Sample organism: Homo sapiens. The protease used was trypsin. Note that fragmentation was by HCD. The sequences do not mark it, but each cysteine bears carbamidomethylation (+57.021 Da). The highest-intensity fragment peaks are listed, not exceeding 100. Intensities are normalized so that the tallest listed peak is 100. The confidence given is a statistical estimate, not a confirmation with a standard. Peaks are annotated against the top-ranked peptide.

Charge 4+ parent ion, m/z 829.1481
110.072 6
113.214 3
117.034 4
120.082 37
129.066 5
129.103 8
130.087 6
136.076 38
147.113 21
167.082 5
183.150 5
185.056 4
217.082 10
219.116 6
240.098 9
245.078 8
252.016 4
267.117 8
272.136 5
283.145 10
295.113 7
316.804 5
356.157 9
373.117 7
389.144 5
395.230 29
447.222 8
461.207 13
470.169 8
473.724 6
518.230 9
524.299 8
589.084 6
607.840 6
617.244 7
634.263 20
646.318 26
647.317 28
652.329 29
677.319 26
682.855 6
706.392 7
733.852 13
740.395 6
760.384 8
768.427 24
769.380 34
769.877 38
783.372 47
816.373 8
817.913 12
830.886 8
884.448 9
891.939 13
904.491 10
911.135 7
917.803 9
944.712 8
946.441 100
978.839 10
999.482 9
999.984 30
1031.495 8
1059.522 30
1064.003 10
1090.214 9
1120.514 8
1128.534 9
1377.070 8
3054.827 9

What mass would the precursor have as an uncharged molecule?
Take the m/z, subtract 1.00728, multiply what remains by 4, and you get 3312.563 Da.

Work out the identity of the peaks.
| m/z | ion |
|---|---|
| 147.113 | y1 |
| 395.230 | y3 |
| 652.329 | y5 |
| 783.372 | y6 |
| 946.441 | y7 |
| 473.724 | y7 2+ |
| 1059.522 | y8 |
| 356.157 | b4 |
| 634.263 | b6 |
| 677.319 | b13 2+ |
| 733.852 | b14 2+ |
| 769.380 | b15 2+ |
| 817.913 | b16 2+ |
| 999.482 | b19 2+ |
| 1064.003 | b20 2+ |
| 129.103 | y1-H2O |
| 130.087 | y1-NH3 |
| 167.082 | b2-H2O |
| 470.169 | b5-NH3 |
| 617.244 | b6-NH3 |
| 760.384 | b15-H2O 2+ |
| 217.082 | TD internal |
| 245.078 | DE internal |
| 267.117 | YM-CO internal |
| 295.113 | YM internal |
| 461.207 | PFTD internal |
| 110.072 | immonium H |
| 120.082 | immonium F |
| 136.076 | immonium Y |
| 769.877 | b15 2+ iso1 |

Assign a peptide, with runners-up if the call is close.
PSGNMFPTIGDVHLAPFTDEQLYMEQFTK (confidence 0.99)